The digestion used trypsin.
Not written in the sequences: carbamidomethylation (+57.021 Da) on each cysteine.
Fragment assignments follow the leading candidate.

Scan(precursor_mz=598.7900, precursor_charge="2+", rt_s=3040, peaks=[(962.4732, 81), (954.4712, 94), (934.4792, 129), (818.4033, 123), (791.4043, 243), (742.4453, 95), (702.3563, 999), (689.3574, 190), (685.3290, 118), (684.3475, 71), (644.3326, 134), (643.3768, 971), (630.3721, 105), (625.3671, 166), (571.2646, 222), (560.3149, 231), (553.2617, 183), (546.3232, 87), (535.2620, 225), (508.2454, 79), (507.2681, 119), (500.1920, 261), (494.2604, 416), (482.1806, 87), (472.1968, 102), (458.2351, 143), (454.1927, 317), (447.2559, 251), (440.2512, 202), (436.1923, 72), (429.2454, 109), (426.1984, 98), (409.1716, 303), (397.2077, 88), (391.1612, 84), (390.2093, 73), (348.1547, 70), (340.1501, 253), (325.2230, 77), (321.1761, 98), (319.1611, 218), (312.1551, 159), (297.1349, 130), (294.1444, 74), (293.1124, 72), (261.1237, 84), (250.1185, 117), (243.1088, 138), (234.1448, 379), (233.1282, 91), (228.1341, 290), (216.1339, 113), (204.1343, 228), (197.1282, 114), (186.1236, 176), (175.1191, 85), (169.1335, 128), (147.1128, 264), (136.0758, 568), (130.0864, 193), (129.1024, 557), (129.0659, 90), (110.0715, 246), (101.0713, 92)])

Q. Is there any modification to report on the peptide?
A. Negative.

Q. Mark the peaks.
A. 147.1128 [y1], 234.1448 [y2], 321.1761 [y3], 458.2351 [y4], 644.3326 [y6], 791.4043 [y7], 954.4712 [y8], 129.0659 [b2], 243.1088 [b3], 129.1024 [y1-H2O], 130.0864 [y1-NH3], 216.1339 [y2-H2O], 101.0713 [a2], 110.0715 [imm H], 136.0758 [imm Y]

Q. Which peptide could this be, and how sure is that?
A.
1. GANYFSVHSSK (99%)

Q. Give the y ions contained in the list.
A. y1, y2, y3, y4, y6, y7 and y8.

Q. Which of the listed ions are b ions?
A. b2 and b3.

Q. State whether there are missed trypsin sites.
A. It has none.